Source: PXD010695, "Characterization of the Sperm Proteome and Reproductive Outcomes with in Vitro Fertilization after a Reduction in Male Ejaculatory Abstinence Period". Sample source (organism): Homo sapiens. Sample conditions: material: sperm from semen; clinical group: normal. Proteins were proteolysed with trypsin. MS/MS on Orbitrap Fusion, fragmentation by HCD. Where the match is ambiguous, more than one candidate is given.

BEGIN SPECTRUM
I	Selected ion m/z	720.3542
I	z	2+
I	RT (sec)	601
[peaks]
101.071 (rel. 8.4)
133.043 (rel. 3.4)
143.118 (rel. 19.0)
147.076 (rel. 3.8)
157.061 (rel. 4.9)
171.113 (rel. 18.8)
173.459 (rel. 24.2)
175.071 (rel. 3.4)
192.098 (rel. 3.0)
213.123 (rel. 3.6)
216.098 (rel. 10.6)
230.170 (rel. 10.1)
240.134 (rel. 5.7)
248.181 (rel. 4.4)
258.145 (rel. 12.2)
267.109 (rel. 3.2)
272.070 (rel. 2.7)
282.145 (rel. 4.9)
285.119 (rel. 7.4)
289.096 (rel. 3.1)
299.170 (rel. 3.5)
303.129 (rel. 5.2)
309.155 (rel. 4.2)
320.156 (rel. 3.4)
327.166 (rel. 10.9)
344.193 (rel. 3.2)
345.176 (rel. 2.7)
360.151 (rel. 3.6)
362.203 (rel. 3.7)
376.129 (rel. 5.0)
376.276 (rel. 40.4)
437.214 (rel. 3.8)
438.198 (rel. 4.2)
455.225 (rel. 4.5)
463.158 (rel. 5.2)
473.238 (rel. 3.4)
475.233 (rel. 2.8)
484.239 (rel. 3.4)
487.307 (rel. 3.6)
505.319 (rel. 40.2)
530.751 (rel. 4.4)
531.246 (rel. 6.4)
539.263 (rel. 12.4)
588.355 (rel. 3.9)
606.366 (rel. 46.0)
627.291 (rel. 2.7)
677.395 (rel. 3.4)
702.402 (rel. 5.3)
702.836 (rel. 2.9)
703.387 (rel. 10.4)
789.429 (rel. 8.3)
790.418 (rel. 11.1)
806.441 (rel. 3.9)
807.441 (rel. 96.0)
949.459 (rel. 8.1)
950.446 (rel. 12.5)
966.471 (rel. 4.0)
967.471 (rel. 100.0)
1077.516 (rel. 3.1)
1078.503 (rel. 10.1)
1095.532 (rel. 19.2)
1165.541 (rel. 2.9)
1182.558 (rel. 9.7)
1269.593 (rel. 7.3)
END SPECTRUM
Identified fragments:
- 376.276: y1 +K[+229.1629]
- 505.319: y2 +E
- 606.366: y3 +T
- 807.441: y5 +SN
- 967.471: y6 +C[+57.0215]
- 484.239: y6(2+)
- 1095.532: y7 +Q
- 1182.558: y8 +S
- 1269.593: y9 +S
- 171.113: b2 +GL
- 258.145: b3 +S
- 345.176: b4 +S
- 473.238: b5 +Q
- 487.307: y2-18
- 588.355: y3-18
- 702.402: y4-18
- 703.387: y4-17
- 789.429: y5-18
- 790.418: y5-17
- 949.459: y6-18
- 950.446: y6-17
- 475.233: y6-18(2+)
- 1077.516: y7-18
- 1078.503: y7-17
- 539.263: y7-18(2+)
- 1165.541: y8-17
- 240.134: b3-18
- 327.166: b4-18
- 455.225: b5-18
- 143.118: a2
- 147.076: int. SS-28
- 157.061: int. SS-18
- 175.071: int. SS
- 216.098: int. SQ
- 285.119: int. SSQ-18
- 289.096: int. QC[+57.0215]
- 303.129: int. SSQ
- 376.129: int. SQC[+57.0215]
- 463.158: int. SSQC[+57.0215]
- 101.071: imm Q
- 133.043: imm C(cam)
- 230.170: whole tag
Possible identities:
#1 GLSSQC[+57.0215]SNTEK[+229.1629] (confidence 99%)
Molecular formula: C54[13C]4H99N16[15N]O23S; Calculated monoisotopic mass: 1438.6925 Da; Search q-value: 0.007; From protein: Semenogelin-2 (SEMG2, Q02383); Protein positions: 154-164; Taxon: Homo sapiens; Observed mass: 1438.694 Da; Order not shown by the fragments: G1-L2, S7-N8